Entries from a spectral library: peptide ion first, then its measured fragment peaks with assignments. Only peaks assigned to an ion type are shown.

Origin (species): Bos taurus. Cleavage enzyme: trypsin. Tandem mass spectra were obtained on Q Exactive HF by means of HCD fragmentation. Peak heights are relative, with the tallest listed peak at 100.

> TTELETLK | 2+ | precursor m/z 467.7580
m/z 833.458 (35) (y7)
m/z 732.414 (100) (y6)
m/z 714.407 (34) (y6-H2O)
m/z 603.372 (64) (y5)
m/z 490.289 (15) (y4)
m/z 361.244 (24) (y3)
m/z 260.197 (24) (y2)
m/z 203.102 (47) (b2)
m/z 185.092 (30) (b2-H2O)
m/z 175.106 (52) (a2)
m/z 147.112 (35) (y1)
Match confidence: very strong, 99%

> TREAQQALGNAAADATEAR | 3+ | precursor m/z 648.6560
m/z 1141.556 (18) (y12-H2O)
m/z 1069.534 (20) (b10)
m/z 1046.487 (34) (y11)
m/z 898.458 (37) (b8)
m/z 876.425 (24) (b18-H2O(2+))
m/z 875.435 (24) (y9)
m/z 804.388 (100) (y8)
m/z 785.402 (65) (b7)
m/z 733.344 (87) (y7)
m/z 714.348 (23) (b6)
m/z 662.309 (72) (y6)
m/z 570.790 (67) (b11(2+))
m/z 547.284 (40) (y5)
m/z 476.249 (18) (y4)
m/z 356.193 (19) (internal ALGN)
m/z 175.119 (19) (y1)
Match confidence: very strong, 99%